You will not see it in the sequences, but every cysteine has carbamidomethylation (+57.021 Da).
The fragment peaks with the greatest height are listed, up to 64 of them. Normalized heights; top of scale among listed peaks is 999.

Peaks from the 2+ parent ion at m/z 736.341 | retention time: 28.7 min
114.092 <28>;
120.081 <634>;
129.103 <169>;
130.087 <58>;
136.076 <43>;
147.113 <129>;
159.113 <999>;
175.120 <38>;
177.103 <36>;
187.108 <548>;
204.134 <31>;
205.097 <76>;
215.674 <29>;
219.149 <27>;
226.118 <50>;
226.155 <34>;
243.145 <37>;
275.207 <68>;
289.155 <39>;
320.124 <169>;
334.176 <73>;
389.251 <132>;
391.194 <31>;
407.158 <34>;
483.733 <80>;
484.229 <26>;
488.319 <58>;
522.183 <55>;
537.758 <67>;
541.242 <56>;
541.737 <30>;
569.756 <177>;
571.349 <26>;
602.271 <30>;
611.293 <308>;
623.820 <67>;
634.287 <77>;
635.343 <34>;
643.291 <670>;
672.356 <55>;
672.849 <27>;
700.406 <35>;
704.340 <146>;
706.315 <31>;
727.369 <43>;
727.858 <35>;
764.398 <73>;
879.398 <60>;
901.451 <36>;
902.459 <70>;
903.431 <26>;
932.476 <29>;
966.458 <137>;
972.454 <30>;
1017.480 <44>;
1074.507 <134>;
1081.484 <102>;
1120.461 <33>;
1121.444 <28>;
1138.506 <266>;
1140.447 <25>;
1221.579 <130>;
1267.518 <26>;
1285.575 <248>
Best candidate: SVFGDSDEM[Oxidation]VNKK
Confidence: 99%
Formula: C61H98N16O24S; Backbone bonds with an ion: 9 of 12; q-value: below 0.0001; From protein: Triosephosphate isomerase (TPI, D7FSR6); Position in protein: 149-161; Protein's organism: Ectocarpus siliculosus; Stretches of unproven order: S1-V2, S6-D7, E8-M9
Assignments:
  159.11 a2
  643.29 y11 2+
  120.08 immonium F
  187.11 b2
  611.29 y11-CH4SO 2+
  1138.51 y10
  1285.58 y11
  569.76 y10 2+
  129.10 y1-H2O
  320.12 FGD internal
  704.34 p-CH4SO 2+
  966.46 y8
  1074.51 y10-CH4SO
  389.25 y3
  1221.58 y11-CH4SO
  147.11 y1
  1081.48 y9
  483.73 y8 2+
  634.29 y11-H2O 2+
  205.10 FG internal
  764.40 y6
  334.18 b3
  902.46 y8-CH4SO
  275.21 y2
  537.76 y10-CH4SO 2+
  488.32 y4
  130.09 y1-NH3
  541.24 y9 2+
  1017.48 y9-CH4SO
  243.15 NK internal
  177.10 FG-CO internal
  407.16 FGDS internal
  391.19 b4

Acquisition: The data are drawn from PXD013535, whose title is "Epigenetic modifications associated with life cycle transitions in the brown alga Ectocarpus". Species of origin: Ectocarpus siliculosus. Recorded for this sample: strain: Ec32; material: histones from isolated nuclei; extract: acid-extracted histones, SDS-PAGE gel band, protease digest. Digested with trypsin. Peptides were fragmented with HCD and the spectra were recorded on Q Exactive HF-X.